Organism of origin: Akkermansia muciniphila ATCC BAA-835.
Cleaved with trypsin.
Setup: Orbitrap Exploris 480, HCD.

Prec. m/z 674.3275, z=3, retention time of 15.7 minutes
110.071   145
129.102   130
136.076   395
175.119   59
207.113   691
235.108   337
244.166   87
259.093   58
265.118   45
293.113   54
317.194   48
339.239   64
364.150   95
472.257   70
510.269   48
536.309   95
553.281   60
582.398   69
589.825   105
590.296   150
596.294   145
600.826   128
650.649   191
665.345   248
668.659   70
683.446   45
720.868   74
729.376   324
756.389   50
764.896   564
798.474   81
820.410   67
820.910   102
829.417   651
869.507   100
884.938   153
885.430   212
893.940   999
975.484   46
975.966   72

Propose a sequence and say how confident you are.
{"AYEEAQEEKARQAAEAAR": "near certain"}

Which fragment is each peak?
* 136.076 = imm Y
* 175.119 = y1
* 207.113 = a2
* 235.108 = b2
* 259.093 = int(EE)
* 265.118 = int(YE-CO)
* 293.113 = int(YE)
* 317.194 = y3
* 364.150 = b3
* 472.257 = y9++
* 536.309 = y10++
* 553.281 = y15+++
* 596.294 = y16+++
* 600.826 = y11++
* 650.649 = y17+++
* 665.345 = y12++
* 668.659 = p-NH3+++
* 720.868 = y13-NH3++
* 729.376 = y13++
* 756.389 = y14-NH3++
* 764.896 = y14++
* 820.410 = y15-H2O++
* 820.910 = y15-NH3++
* 829.417 = y15++
* 884.938 = y16-H2O++
* 885.430 = y16-NH3++
* 893.940 = y16++
Another precursor seems to contribute: EADYADTPLKPK (2+, m/z 674.34): y2 244.166, y5 582.398, y6 683.446, y7 798.474, y8 869.507